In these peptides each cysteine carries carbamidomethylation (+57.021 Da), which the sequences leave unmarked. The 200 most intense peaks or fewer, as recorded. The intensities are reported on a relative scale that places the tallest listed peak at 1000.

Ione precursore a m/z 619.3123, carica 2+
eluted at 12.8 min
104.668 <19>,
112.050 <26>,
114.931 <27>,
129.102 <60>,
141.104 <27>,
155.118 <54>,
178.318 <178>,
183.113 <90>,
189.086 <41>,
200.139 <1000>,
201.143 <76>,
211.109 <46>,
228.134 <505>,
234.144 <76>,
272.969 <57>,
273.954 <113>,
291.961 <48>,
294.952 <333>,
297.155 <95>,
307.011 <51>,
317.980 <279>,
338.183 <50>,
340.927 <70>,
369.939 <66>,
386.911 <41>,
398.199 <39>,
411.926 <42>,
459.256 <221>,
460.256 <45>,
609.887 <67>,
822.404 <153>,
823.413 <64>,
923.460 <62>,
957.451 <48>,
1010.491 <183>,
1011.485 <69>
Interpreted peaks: 129.102 y1-H2O, 189.086 internal ST, 200.139 a2, 201.143 a2 iso1, 211.109 b2-NH3, 228.134 b2, 234.144 y2, 297.155 b3-H2O, 398.199 b4-H2O, 459.256 y4, 460.256 y4 iso1, 822.404 y7, 823.413 y7 iso1, 923.460 y8, 1010.491 y9
First choice: NLSTPEHPQSK (0.99)
Modified residues: none
Calculated monoisotopic mass: 1236.6099 Da
Precursor mass error: +0.1 ppm
Intensity explained: 60%
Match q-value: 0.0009
Measured neutral mass: 1236.610 Da
Residues the ladder does not order: N1-L2, P5-H7, P8-Q9, S10-K11

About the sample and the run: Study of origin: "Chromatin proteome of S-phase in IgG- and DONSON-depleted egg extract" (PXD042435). Species of origin: Xenopus laevis. Digestion was done with trypsin. Source instrument: Orbitrap Fusion Lumos.